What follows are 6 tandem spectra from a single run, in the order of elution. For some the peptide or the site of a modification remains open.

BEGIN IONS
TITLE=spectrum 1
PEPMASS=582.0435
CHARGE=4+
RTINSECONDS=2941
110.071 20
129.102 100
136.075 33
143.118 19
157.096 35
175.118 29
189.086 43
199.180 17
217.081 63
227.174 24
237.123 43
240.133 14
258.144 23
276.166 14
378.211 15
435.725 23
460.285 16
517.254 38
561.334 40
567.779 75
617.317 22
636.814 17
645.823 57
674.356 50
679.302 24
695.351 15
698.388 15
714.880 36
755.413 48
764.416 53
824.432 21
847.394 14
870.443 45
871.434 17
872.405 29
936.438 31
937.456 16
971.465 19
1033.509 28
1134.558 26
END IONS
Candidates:
1) KYSQGN[+0.9840]VSAVGVTYDGHTALTR 60%
2) KYSQ[+0.9840]GNVSAVGVTYDGHTALTR 40%
Same sequence; the site is what is uncertain.
Annotation, taking the likeliest candidate: 175.118: y1 | 276.166: y2 | 460.285: y4 | 561.334: y5 | 698.388: y6 | 755.413: y7 | 378.211: y7^2 | 870.443: y8 | 435.725: y8^2 | 1033.509: y9 | 517.254: y9^2 | 1134.558: y10 | 567.779: y10^2 | 617.317: y11^2 | 645.823: y12^2 | 695.351: y13^2 | 679.302: b6 | 936.438: b9 | 636.814: y12-H2O^2 | 847.394: b8-H2O | 129.102: VG-CO internal | 157.096: VG internal | 240.133: VSA-H2O internal | 258.144: VSA internal | 110.071: imm(H) | 136.075: imm(Y)

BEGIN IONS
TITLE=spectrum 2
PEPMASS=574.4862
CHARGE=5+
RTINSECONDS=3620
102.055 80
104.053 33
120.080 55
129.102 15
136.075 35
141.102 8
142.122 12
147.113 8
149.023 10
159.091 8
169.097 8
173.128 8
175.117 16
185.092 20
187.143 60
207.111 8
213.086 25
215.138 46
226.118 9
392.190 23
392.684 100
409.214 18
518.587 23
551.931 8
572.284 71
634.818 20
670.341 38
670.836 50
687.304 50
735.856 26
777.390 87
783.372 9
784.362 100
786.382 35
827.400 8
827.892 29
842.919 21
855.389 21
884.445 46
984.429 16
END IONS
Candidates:
1) ITPAGLKESHPHDVAMTVEAPN[+0.9840]YYAR 90%
Molecular formula: C127H194N34O40S
Error: +1.2 ppm
Annotation: 175.117: y1 | 409.214: y3 | 572.284: y4 | 687.304: y5 | 784.362: y6 | 392.684: y6^2 | 855.389: y7 | 984.429: y8 | 215.138: b2 | 777.390: b15^2 | 842.919: b16^2 | 392.190: y3-NH3 | 884.445: b17-H2O^2 | 187.143: a2 | 141.102: PA-CO internal | 169.097: PA internal | 185.092: PN[+0.9840]-CO internal | 213.086: PN[+0.9840] internal | 226.118: PAG internal | 102.055: imm(E) | 104.053: imm(M) | 136.075: imm(Y)

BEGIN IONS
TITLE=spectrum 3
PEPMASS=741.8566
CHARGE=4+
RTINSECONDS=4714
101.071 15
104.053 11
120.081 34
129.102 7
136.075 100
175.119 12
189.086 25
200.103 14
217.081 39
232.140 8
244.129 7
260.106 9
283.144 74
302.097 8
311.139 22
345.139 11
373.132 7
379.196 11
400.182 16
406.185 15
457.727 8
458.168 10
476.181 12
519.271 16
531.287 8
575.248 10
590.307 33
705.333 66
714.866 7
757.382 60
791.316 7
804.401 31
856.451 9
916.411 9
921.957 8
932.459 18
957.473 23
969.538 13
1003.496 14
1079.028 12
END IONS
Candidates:
1) SEAGMVTDPVTC[+57.0215]RP[+15.9949]DNTLAQVDALC[+57.0215]AR with an M+1 precursor 35%
2) SEAGMVTDP[+15.9949]VTC[+57.0215]RPDNTLAQVDALC[+57.0215]AR with an M+1 precursor 30%
3) SEAGM[+15.9949]VTDPVTC[+57.0215]RPDNTLAQVDALC[+57.0215]AR with an M+1 precursor 20%
Same sequence; the site is what is uncertain.
Annotation, taking the likeliest candidate: 175.119: y1 | 406.185: y3 | 519.271: y4 | 590.307: y5 | 705.333: y6 | 804.401: y7 | 932.459: y8 | 1003.496: y9 | 217.081: b2 | 345.139: b4 | 476.181: b5 | 575.248: b6 | 791.316: b8 | 457.727: y8-H2O^2 | 458.168: b5-H2O | 189.086: a2 | 200.103: AQ internal | 260.106: AGM internal | 101.071: imm(Q) | 104.053: imm(M)

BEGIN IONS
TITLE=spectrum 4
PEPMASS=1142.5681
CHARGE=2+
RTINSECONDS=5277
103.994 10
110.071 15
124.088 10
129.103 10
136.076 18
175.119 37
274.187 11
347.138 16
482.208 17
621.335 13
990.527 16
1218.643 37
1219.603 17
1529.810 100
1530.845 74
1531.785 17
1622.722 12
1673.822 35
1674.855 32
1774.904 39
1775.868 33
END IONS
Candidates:
1) AAM[+15.9949]GYTGSPTIEVLQQAQ[+0.9840]FVR 75%
Annotation: 175.119: y1 | 274.187: y2 | 621.335: y5 | 990.527: y8 | 1218.643: y10 | 1529.810: y13 | 1774.904: y16 | 347.138: b4 | 136.076: imm(Y)

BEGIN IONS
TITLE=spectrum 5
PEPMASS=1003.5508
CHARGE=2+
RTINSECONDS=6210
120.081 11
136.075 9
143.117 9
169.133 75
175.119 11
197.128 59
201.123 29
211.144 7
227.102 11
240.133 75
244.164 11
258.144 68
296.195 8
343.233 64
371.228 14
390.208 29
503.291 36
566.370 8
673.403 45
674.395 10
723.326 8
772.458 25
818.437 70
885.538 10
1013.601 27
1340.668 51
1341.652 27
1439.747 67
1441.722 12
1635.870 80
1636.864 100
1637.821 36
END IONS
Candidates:
1) ISGLPVVD[-18.0106]DDGALVGIITNR 30%
2) ISGLPVVDD[-18.0106]DGALVGIITNR 30%
3) ISGLPVVDDD[-18.0106]GALVGIITNR 30%
Same sequence; the site is what is uncertain.
Annotation, taking the likeliest candidate: 175.119: y1 | 390.208: y3 | 503.291: y4 | 673.403: y6 | 772.458: y7 | 885.538: y8 | 1013.601: y10 | 1340.668: y13 | 1439.747: y14 | 1635.870: y16 | 818.437: y16^2 | 201.123: b2 | 258.144: b3 | 371.228: b4 | 240.133: b3-H2O | 343.233: a4 | 169.133: PV-CO internal | 197.128: PV internal | 211.144: LP internal | 296.195: PVV internal | 1636.864: y16 13C

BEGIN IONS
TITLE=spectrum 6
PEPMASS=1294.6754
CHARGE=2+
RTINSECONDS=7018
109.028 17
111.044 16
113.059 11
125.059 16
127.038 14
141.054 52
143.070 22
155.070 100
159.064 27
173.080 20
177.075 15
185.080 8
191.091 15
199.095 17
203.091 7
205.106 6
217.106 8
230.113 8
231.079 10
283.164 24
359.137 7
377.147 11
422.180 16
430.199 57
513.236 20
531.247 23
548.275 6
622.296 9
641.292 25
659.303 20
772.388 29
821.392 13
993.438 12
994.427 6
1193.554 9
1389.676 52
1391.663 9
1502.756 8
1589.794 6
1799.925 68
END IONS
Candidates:
1) GVLMTQ[+0.9840]SPLSLPVRLGDQASISC[+57.0215]R with an M+2 precursor 55%
Annotation: 422.180: y3 | 622.296: y5 | 821.392: y7 | 993.438: y9

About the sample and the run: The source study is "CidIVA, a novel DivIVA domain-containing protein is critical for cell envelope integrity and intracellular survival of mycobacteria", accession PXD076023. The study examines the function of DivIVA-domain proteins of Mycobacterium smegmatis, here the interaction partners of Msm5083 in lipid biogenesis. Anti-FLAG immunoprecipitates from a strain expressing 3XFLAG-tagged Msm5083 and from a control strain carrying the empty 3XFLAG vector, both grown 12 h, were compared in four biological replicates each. The protein sample was treated with trypsin for digestion. Fragmentation by HCD; spectra measured on orbitrap.